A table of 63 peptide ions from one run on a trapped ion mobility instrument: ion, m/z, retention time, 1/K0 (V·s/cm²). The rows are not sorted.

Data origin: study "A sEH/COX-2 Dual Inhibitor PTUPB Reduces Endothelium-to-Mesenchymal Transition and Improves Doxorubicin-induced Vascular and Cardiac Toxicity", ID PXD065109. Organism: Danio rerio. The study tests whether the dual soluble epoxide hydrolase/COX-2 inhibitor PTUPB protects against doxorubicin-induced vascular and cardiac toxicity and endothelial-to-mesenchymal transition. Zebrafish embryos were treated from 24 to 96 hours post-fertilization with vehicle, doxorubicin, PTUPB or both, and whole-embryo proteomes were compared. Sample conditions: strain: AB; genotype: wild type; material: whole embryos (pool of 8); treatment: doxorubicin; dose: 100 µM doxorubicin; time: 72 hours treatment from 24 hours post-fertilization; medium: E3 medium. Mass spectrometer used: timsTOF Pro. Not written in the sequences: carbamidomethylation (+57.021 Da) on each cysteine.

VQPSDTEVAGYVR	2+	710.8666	56.8	0.947
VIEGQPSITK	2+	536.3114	56.1	0.838
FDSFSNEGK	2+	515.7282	25.0	0.804
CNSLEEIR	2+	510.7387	27.3	0.827
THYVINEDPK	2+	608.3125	56.4	0.904
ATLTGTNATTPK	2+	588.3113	23.2	0.899
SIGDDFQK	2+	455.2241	25.9	0.783
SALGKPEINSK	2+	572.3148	23.3	0.873
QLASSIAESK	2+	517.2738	24.7	0.824
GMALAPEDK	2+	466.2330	26.5	0.788
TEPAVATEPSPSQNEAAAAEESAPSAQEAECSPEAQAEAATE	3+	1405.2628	39.2	1.186
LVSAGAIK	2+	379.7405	25.5	0.705
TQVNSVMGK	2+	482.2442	23.0	0.788
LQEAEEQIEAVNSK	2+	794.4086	55.4	1.008
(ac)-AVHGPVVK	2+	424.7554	26.0	0.775
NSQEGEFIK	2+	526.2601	26.2	0.814
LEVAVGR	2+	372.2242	27.2	0.723
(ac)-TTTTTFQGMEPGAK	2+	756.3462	42.7	1.019
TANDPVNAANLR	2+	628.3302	55.9	0.873
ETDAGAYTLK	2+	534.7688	26.1	0.838
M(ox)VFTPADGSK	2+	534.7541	25.1	0.811
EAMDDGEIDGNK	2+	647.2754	51.8	0.890
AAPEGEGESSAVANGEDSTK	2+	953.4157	42.2	1.048
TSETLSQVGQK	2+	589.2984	23.3	0.859
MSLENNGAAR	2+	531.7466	23.1	0.808
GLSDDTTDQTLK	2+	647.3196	55.3	0.892
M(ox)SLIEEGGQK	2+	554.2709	24.9	0.828
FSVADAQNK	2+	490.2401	24.6	0.793
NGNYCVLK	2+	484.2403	26.5	0.791
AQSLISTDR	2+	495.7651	27.0	0.820
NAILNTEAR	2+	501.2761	26.2	0.833
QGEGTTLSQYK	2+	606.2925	24.6	0.877
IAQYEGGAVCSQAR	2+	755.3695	54.7	0.967
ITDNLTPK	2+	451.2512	25.2	0.784
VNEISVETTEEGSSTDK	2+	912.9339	54.1	1.074
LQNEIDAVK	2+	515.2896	56.8	0.825
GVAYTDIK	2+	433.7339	27.1	0.788
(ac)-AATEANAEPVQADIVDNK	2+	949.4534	41.0	1.105
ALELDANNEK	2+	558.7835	26.8	0.860
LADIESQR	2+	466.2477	23.3	0.800
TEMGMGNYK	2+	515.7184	25.4	0.815
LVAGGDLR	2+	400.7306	25.4	0.746
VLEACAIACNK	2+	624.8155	57.7	0.898
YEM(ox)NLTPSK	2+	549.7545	23.4	0.854
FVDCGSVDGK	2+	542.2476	55.5	0.824
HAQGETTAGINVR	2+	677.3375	23.6	0.945
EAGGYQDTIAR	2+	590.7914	55.5	0.864
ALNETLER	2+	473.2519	25.5	0.801
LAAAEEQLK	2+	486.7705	25.0	0.800
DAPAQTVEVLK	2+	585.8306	57.4	0.856
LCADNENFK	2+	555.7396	24.5	0.838
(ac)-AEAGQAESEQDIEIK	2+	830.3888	37.9	1.083
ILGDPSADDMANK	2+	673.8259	57.3	0.920
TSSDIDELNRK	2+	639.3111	23.5	0.911
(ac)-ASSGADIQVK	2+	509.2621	33.3	0.835
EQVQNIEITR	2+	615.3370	56.2	0.915
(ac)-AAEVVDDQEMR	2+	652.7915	40.7	0.934
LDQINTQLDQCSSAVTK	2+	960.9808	55.8	1.115
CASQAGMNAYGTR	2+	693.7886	23.1	0.916
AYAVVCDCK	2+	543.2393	24.7	0.839
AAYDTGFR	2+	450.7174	26.6	0.777
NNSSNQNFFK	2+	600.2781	27.9	0.852
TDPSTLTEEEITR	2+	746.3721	56.0	0.978